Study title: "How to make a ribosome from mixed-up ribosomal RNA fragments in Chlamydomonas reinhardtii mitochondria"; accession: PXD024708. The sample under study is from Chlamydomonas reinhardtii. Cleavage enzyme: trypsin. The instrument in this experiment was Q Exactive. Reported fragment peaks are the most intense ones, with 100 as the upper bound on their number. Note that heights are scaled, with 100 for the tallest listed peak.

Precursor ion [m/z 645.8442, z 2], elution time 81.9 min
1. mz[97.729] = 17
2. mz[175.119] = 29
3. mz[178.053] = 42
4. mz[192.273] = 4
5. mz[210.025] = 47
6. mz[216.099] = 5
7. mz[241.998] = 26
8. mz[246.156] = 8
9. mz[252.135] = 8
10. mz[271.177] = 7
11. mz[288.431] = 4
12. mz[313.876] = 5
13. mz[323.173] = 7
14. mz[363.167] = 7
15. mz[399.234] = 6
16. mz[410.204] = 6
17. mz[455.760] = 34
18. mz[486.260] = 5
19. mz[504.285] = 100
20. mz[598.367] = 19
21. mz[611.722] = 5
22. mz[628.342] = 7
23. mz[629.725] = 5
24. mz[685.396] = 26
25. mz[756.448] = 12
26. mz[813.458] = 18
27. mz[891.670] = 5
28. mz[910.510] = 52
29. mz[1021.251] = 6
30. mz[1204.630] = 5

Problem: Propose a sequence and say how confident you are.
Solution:
* (pyro)-QATPPGASPAALAR	almost certain, 99%

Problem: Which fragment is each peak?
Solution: 504.285 is y11++, 910.510 is y10, 455.760 is y10++, 175.119 is y1, 685.396 is y7, 598.367 is y6, 813.458 is y9, 252.135 is int(PPG), 246.156 is y2, 323.173 is int(PPGA), 363.167 is b4-H2O, 410.204 is int(PPGAS), 216.099 is int(GAS)

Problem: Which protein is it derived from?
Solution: Uncharacterized protein (CHLRE_14g615450v5, A0A2K3CXJ4), residues 271 to 284.

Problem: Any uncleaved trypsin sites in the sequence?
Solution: No.

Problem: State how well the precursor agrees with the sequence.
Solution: The error is +0.8 ppm relative to the theoretical m/z of 645.8437.